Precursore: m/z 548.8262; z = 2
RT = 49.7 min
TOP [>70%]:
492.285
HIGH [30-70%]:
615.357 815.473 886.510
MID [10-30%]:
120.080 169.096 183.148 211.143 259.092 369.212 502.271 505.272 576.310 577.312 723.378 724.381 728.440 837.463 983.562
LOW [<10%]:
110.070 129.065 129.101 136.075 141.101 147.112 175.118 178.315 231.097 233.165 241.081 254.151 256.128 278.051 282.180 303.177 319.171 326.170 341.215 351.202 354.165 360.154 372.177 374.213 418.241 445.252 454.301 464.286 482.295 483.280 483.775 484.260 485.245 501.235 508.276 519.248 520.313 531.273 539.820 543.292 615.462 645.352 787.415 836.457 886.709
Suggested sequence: LPASLLQAQR (prob. 99%)
Molecular formula: C48H85N15O14
Calculated monoisotopic mass: 1095.6400 Da
Error: -2.0 ppm
Bonds covered: 9 of 9
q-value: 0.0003
Neutral mass: 1095.638 Da
Explained peaks: 141.101 internal-PA-CO, 169.096 internal-PA, 175.118 y1, 183.148 a2, 211.143 b2, 256.128 internal-PAS, 282.180 b3, 303.177 y2, 341.215 a4, 351.202 b4-H2O, 369.212 b4, 374.213 y3, 454.301 a5, 464.286 b5-H2O, 482.295 b5, 483.280 y9-H2O²⁺, 483.775 y9-NH3²⁺, 484.260 y4-H2O, 485.245 y4-NH3, 492.285 y9²⁺, 502.271 y4, 539.820 prec-H2O²⁺, 615.357 y5, 728.440 y6, 815.473 y7, 886.510 y8, 983.562 y9
Apparently also in the isolation window: EELFASVSGR/2 at m/z 547.78, with 259.092 b2, 319.171 y3, 372.177 b3, 418.241 y4, 505.272 y5, 576.310 y6, 723.378 y7, 836.457 y8

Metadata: Species in the dataset: Yarrowia lipolytica and Rhodotorula toruloides. Recorded for this sample: strain: IFO0880; material: cells; method: label-free data-dependent acquisition, Orbitrap Fusion Lumos. Proteolytic enzyme: trypsin. MS/MS fragmentation: HCD.